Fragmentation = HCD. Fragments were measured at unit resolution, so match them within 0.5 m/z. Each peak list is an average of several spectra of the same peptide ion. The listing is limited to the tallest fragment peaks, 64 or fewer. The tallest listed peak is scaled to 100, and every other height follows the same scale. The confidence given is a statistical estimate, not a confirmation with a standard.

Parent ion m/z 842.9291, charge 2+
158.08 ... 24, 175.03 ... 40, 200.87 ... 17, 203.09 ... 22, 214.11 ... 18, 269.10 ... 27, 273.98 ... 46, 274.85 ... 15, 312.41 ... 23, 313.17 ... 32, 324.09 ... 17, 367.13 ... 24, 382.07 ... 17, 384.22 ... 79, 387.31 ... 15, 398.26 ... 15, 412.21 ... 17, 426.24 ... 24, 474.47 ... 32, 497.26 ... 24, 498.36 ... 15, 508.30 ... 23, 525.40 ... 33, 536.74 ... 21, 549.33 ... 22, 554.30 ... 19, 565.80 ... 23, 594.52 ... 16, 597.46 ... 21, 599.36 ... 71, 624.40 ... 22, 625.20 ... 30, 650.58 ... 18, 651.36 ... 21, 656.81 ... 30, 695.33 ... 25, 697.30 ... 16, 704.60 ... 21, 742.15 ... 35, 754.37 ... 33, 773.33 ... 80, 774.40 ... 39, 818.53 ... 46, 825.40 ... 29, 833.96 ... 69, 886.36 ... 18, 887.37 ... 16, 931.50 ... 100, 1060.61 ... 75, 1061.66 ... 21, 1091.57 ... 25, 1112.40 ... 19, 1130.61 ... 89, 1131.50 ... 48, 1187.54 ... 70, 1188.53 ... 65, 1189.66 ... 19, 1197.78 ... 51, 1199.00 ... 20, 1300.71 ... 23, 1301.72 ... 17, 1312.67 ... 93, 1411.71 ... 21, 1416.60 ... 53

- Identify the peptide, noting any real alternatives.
  AMAVDHEINMVSLVR
ID confidence: 0.99

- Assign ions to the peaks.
  y1-NH3 158.08 | y1 or a2 175.03 | b2 203.09 | b3 or y2 273.98 | y3 387.31 | y4 474.47 | y10 2+ 599.36 | b6 625.20 | y11 2+ 656.81 | y6 704.60 | y13 2+ 742.15 | b7 754.37 | y7 818.53 | precursor-H2O 2+ 833.96 | y8 931.50 | y9 1060.61 | y9 isotope 1061.66 | b10 1112.40 | y10 1197.78 | y11 1312.67 | y12 or b13 1411.71

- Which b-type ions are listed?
  b2, b6, b7 and b10.